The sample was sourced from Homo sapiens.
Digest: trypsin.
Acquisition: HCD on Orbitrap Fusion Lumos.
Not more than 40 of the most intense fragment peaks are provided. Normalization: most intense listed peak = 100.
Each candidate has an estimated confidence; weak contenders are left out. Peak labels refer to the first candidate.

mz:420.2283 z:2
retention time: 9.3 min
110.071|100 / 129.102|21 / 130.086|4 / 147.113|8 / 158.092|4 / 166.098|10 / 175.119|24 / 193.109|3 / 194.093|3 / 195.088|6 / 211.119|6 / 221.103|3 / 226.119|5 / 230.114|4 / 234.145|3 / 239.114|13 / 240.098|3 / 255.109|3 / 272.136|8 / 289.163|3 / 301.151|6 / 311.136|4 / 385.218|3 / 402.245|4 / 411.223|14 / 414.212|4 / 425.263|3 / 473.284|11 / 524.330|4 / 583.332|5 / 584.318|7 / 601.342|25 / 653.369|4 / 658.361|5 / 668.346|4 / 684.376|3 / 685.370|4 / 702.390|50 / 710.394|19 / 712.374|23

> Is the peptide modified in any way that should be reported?
No, nothing to report.

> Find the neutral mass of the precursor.
Computed: 838.442 Da. Method: (m/z − 1.00728) × 2.

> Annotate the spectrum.
110.07	imm(H)
702.39	y6
601.34	y5
175.12	y1
411.22	p-18^2+
239.11	b2
473.28	y4
272.14	y2-17
584.32	y5-17
211.12	a2
301.15	internal-TQA
230.11	internal-TQ
158.09	y1-17
402.25	y3
685.37	y6-17
684.38	y6-18
385.22	y3-17
289.16	y2
221.10	b2-18

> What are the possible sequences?
HTQALNR [99%]

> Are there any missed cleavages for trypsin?
No missed cleavages.

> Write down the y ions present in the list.
y1, y2, y3, y4, y5 and y6.

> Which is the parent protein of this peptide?
Early endosome antigen 1 (EEA1, Q15075), residues 1341 to 1347.

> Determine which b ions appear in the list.
b2.